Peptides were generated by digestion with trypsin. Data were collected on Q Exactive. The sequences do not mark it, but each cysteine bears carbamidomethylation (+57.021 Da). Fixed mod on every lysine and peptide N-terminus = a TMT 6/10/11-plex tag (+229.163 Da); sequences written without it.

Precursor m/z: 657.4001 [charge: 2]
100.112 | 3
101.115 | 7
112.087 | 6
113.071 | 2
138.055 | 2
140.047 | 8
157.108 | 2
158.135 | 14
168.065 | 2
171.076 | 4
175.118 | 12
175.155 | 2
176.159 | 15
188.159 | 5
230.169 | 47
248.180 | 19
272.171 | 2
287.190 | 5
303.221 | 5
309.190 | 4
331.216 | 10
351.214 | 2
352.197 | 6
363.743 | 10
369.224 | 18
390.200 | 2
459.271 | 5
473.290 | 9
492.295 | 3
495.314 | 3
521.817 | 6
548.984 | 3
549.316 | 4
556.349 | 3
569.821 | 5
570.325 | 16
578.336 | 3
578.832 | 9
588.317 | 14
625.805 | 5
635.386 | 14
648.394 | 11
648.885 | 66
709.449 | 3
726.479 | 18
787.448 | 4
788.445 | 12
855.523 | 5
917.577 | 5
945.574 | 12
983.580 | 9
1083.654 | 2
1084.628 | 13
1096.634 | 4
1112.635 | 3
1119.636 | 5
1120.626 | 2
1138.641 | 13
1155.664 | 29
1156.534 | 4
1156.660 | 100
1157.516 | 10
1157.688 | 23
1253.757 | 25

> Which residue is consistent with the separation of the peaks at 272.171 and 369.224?
The gap amounts to 97.053; the matching residue is proline (P) at residue mass 97.053.

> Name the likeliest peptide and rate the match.
TQEKPPR (99%)

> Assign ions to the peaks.
p-17^2 = 648.89; tag ion = 230.17; y_3 = 369.22; y_4 = 726.48; b_3 = 588.32; y_1 = 175.12; b_4 = 945.57; p-18^2 = 648.39; y_4^2 = 363.74; b_1 = 331.22; y_6 = 983.58; b_4^2 = 473.29; imm. R-17 = 112.09; y_3-17 = 352.20; b_5^2 = 521.82; a_1 = 303.22; b_2 = 459.27; a_4 = 917.58; y_5 = 855.52; y_6^2 = 492.30; y_4-17 = 709.45; y_3-18 = 351.21; y_2 = 272.17; y_1-18 = 157.11